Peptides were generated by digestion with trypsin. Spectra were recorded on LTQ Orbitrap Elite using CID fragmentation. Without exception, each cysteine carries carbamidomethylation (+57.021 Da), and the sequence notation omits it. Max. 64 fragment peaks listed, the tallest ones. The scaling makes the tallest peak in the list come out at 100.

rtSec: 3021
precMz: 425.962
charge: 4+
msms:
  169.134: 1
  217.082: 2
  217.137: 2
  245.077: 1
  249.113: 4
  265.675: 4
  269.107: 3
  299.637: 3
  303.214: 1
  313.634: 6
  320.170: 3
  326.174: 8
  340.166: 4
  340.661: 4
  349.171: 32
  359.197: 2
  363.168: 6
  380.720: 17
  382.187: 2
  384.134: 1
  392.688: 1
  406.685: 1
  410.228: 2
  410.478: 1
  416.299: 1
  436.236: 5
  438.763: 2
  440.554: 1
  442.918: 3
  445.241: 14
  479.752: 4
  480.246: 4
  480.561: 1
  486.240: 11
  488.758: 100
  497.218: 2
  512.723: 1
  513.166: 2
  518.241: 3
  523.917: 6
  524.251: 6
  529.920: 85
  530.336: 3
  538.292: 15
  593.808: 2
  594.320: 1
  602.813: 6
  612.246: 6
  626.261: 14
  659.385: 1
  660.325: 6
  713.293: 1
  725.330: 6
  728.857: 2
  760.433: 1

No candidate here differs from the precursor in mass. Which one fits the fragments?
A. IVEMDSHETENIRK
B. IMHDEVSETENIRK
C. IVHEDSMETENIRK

IMHDEVSETENIRK (B).

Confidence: 99%
Fragment ions:
mz,ion
488.758,y8++
529.920,y13+++
380.720,y6++
538.292,y9++
626.261,b5
445.241,y7++
486.240,y12+++
326.174,y8+++
660.325,y11++
313.634,b5++
725.330,b6
602.813,y10++
363.168,b6++
436.236,y7-H2O++
265.675,y4++
249.113,b4++
480.246,y8-NH3++
479.752,y8-H2O++
530.336,y4
269.107,int. MH
382.187,b3
359.197,y9+++
497.218,b4
217.082,int. SE
593.808,y10-H2O++
728.857,y12++
217.137,a2
406.685,b7++
440.554,y11+++
760.433,y6
512.723,b9-H2O++
659.385,y5
303.214,y2
245.077,int. DE
384.134,int. MHD
416.299,y3